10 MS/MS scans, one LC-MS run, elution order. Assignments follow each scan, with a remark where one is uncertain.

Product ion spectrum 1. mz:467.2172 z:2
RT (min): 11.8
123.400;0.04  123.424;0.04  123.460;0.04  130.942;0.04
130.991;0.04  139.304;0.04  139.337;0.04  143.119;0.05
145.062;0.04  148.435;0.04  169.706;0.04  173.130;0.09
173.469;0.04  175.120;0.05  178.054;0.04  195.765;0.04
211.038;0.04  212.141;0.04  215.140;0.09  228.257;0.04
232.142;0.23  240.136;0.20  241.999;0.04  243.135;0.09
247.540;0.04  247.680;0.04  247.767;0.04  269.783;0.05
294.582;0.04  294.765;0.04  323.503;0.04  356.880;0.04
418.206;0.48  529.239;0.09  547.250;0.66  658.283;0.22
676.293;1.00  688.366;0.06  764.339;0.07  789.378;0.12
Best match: GSIEEGEGR
Probability: 0.99
Other possibilities: none
Chemical formula: C36H60N12O17
Monoisotopic mass: 932.4199 Da
Matched intensity: 73%
Protein: Hydrazine synthase subunit alpha (kuste2861, Q1Q0T2)
Observed mass: 932.420 Da
Termini: one end was not made by the enzyme
Order taken from the database: G1-S2, G6-E7
Ion assignments:
ion	m/z
y1	175.120
y2	232.142
y4	418.206
y5	547.250
y6	676.293
y7	789.378
b2	145.062
y5-H2O	529.239
y6-H2O	658.283
b3-H2O	240.136
internal-IE-CO	215.140
internal-IE	243.135

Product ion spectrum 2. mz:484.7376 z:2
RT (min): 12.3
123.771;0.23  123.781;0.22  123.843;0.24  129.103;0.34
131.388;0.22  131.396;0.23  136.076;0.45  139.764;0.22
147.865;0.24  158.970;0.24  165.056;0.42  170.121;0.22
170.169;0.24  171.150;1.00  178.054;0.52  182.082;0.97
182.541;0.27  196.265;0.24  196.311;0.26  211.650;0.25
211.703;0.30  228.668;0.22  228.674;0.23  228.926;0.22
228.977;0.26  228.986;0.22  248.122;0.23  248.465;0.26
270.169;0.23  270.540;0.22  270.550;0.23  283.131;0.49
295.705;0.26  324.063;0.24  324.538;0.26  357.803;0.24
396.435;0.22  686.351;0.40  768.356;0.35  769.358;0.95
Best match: KQTEAGATY
Probability: 0.55
Other possibilities: none
Observed mass: 967.461 Da
Ion assignments:
ion	m/z
y1	182.082
y2	283.131
b7	686.351
immonium Y	136.076

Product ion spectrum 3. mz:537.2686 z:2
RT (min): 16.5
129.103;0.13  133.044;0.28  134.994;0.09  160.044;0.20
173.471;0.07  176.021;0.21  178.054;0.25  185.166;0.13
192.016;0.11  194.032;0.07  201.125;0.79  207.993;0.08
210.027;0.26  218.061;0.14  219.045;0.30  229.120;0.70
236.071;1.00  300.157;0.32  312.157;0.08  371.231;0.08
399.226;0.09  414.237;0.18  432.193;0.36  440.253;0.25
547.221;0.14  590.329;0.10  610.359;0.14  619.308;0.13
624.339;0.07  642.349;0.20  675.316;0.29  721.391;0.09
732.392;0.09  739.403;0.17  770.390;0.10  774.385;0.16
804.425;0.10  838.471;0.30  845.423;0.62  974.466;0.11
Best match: VEAVKDPVC[Carbamidomethyl]G
Probability: 0.99
Other possibilities: none
Chemical formula: C45H76N12O16S
Monoisotopic mass: 1072.5223 Da
Matched intensity: 71%
Protein: Exported protein (KsCSTR_31820, A0A6G7GSY7)
Observed mass: 1072.523 Da
Termini: one end was not made by the enzyme
Order taken from the database: C9-G10
Ion assignments:
ion	m/z
y2	236.071
y4	432.193
y5	547.221
y6	675.316
y7	774.385
y8	845.423
y9	974.466
b2	229.120
b3	300.157
b4	399.226
b6	642.349
b7	739.403
b8	838.471
y2-H2O	218.061
b6-H2O	624.339
b7-H2O	721.391
a2	201.125
a4	371.231
internal-DPV	312.157
internal-AVKD	414.237
internal-VKDP	440.253
immonium C(cam)	133.044

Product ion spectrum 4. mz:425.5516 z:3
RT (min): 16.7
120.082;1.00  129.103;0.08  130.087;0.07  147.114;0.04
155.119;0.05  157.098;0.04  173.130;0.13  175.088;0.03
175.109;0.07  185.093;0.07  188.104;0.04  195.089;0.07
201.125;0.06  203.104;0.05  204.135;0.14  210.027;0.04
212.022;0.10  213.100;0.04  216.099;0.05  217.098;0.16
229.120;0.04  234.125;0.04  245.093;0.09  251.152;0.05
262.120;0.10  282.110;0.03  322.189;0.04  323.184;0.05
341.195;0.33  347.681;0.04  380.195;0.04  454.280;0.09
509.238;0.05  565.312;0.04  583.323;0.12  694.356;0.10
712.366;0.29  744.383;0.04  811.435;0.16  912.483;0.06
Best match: FNTTVEEIHGK
Probability: 0.99
Other possibilities: none
Chemical formula: C56H87N15O19
Monoisotopic mass: 1273.6303 Da
Matched intensity: 86%
Protein: Thioredoxin reductase (trxB, Q1PXG5)
Observed mass: 1273.633 Da
Termini: one end was not made by the enzyme
Order taken from the database: F1-N2
Ion assignments:
ion	m/z
y1	147.114
y2	204.135
y3	341.195
y4	454.280
y5	583.323
y6	712.366
y7	811.435
y8	912.483
b2	262.120
y1-H2O	129.103
y1-NH3	130.087
y3-H2O	323.184
y5-H2O	565.312
y6-H2O	694.356
y6-H2O 2+	347.681
b2-NH3	245.093
a2	234.125
internal-TV-CO	173.130
internal-TT-CO	175.109
internal-TT-H2O	185.093
internal-NT-CO	188.104
internal-HG	195.089
internal-TV	201.125
internal-TT	203.104
internal-NT	216.099
internal-VE	229.120
internal-IH	251.152
internal-EIH	380.195
internal-EEIH	509.238
immonium F	120.082

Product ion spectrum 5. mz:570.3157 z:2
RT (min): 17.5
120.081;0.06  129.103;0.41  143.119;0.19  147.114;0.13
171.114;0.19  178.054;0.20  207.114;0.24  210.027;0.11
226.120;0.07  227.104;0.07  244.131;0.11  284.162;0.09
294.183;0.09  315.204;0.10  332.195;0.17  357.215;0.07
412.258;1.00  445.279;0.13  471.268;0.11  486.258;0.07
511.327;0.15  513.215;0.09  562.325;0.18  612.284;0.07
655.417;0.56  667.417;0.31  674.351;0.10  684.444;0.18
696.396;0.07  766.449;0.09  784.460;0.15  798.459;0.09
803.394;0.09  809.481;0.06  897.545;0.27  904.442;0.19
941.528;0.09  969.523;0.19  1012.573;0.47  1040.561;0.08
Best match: VAGNMGVVPPAK
Probability: 0.99
Other possibilities: none
Chemical formula: C50H86N14O14S
Monoisotopic mass: 1138.6169 Da
Matched intensity: 44%
Protein: Glutamate-1-semialdehyde 2,1-aminomutase (hemL, Q1Q3G1)
Observed mass: 1138.617 Da
Termini: one end was not made by the enzyme
Order taken from the database: G3-N4, G6-V7, P10-A11
Ion assignments:
ion	m/z
y1	147.114
y3	315.204
y4	412.258
y5	511.327
y7	667.417
y8	798.459
y10	969.523
y11	1040.561
b2	171.114
y1-H2O	129.103
b6-NH3	513.215
b7-NH3	612.284
a2	143.119
internal-VPP	294.183

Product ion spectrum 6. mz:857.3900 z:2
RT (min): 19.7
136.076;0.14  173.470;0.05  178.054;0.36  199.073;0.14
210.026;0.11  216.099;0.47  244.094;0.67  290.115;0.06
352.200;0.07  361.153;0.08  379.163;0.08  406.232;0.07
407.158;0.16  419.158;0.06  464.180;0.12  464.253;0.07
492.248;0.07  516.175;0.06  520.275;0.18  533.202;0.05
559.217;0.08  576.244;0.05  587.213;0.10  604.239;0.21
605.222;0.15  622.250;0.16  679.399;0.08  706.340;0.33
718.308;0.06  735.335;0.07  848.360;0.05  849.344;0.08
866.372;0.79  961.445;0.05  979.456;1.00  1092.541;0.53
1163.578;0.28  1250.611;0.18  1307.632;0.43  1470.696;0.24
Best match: [Carbamidomethyl]-GEYGSAIIC[Carbamidomethyl]GENGTTK
Probability: 0.65
Other possibilities: GE[Carbamidomethyl]YGSAIIC[Carbamidomethyl]GENGTTK (0.05)
Observed mass: 1712.765 Da
Ion assignments (first sequence):
ion	m/z
y4	406.232
y5	520.275
y7	706.340
y8	866.372
y9	979.456
y10	1092.541
y11	1163.578
y12	1250.611
y13	1307.632
y14	1470.696
b2	244.094
b3	407.158
b4	464.180
b6	622.250
b7	735.335
y8-H2O	848.360
y8-NH3	849.344
y9-H2O	961.445
b5-H2O	533.202
b6-H2O	604.239
a2	216.099
a3	379.163
immonium Y	136.076

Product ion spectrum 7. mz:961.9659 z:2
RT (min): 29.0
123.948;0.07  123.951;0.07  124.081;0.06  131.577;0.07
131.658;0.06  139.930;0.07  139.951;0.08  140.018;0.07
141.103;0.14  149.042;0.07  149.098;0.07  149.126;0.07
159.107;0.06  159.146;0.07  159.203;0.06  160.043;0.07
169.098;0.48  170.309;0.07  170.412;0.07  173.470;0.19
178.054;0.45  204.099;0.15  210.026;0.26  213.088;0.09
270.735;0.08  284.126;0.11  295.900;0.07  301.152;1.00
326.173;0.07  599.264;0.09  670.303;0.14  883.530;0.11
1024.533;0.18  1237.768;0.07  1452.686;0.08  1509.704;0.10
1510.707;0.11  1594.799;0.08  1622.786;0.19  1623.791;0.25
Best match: VAPDLFLMHPC[Carbamidomethyl]NNIPAN
Probability: 0.85
Other possibilities: none
Chemical formula: C85H131N23O24S2
Monoisotopic mass: 1921.9179 Da
Matched intensity: 41%
Protein: 3-oxoacyl-[acyl-carrier-protein] synthase 2 (fabF, Q1Q2X4)
Observed mass: 1921.917 Da
Termini: one end was not made by the enzyme
Order taken from the database: V1-H9, P10-N13, A16-N17
Ion assignments:
ion	m/z
y2	204.099
y3	301.152
b9	1024.533
b13	1509.704
b14	1622.786
y3-NH3	284.126
a14	1594.799
internal-PDL	326.173
internal-PC[Carbamidomethyl]NNI	599.264
b13 isotope	1510.707
b14 isotope	1623.791

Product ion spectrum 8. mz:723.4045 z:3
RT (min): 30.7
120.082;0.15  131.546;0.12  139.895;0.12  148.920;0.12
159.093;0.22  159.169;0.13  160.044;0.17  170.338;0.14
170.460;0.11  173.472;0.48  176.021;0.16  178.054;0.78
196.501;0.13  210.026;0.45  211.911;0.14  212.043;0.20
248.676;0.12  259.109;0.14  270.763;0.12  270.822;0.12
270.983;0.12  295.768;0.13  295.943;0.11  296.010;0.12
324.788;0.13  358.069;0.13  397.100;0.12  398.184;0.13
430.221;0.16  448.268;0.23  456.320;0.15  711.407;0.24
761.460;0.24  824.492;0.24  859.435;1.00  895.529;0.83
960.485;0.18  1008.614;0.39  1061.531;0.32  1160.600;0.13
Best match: no peptide assigned
Observed mass: 2167.192 Da

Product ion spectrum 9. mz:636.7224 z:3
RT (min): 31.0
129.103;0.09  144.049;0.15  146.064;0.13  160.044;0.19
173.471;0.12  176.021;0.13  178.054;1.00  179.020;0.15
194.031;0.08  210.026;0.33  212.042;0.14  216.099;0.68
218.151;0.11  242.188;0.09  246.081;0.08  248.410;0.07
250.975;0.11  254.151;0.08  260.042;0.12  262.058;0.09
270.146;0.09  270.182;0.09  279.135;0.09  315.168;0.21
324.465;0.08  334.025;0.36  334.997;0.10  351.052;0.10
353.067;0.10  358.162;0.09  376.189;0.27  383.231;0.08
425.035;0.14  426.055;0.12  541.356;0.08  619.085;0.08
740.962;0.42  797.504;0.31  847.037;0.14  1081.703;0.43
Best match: TNVLGTIQPIKEIGLIAK
Probability: 0.90
Other possibilities: none
Chemical formula: C87H154N22O25
Monoisotopic mass: 1907.1455 Da
Matched intensity: 35%
Protein: cysteine desulfurase (csdB, Q1Q0I8)
Observed mass: 1907.145 Da
Termini: one end was not made by the enzyme
Order taken from the database: T1-N2, G5-Q8, P9-I16, A17-K18
Ion assignments:
ion	m/z
y2	218.151
y10	1081.703
y10 2+	541.356
y14 2+	740.962
y15 2+	797.504
y16 2+	847.037
b2	216.099
b3	315.168
y1-H2O	129.103
internal-VLG	270.182

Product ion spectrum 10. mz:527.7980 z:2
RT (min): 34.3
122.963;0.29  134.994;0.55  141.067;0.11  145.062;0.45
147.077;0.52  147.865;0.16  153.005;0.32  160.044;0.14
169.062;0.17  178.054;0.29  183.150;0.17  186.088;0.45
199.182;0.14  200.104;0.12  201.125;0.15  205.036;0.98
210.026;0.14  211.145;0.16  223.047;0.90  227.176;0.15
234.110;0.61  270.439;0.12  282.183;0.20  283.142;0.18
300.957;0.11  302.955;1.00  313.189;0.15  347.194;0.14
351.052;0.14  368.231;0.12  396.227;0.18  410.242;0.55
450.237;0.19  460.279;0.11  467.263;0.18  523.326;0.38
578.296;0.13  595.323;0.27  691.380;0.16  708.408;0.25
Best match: ANPLAQILSGA
Probability: 0.99
Other possibilities: none
Chemical formula: C46H79N13O15
Monoisotopic mass: 1053.5819 Da
Matched intensity: 43%
Protein: 3-isopropylmalate dehydrogenase (leuB, Q1Q7G3)
Observed mass: 1053.581 Da
Termini: one end was not made by the enzyme
Order taken from the database: A1-N2, G10-A11
Ion assignments:
ion	m/z
y2	147.077
y3	234.110
y4	347.194
y5	460.279
b2	186.088
b3	283.142
b4	396.227
b5	467.263
b6	595.323
b7	708.408
b2-NH3	169.062
b5-NH3	450.237
b6-NH3	578.296
b7-NH3	691.380
a4	368.231
internal-PLA	282.183
internal-LAQ	313.189
internal-PLAQ	410.242
internal-PLAQI	523.326

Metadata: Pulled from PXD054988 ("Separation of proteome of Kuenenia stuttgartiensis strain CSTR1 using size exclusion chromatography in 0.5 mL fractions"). Derived from Candidatus Kuenenia stuttgartensis. French press lysis, SEC (Superdex 200, 100 mM ammonium bicarbonate), GAPDH internal standard, DTT/IAA, trypsin digestion, C18 desalting, nano-LC-MS/MS on Orbitrap Fusion, 60 min gradient. Conditions of this sample: run type: fraction series; strain: CSTR1; material: cell extract; extract: size exclusion fraction F17 (0.5 mL); fraction: F17. Digestion was done with trypsin. Spectra from Orbitrap Fusion, fragmentation method HCD.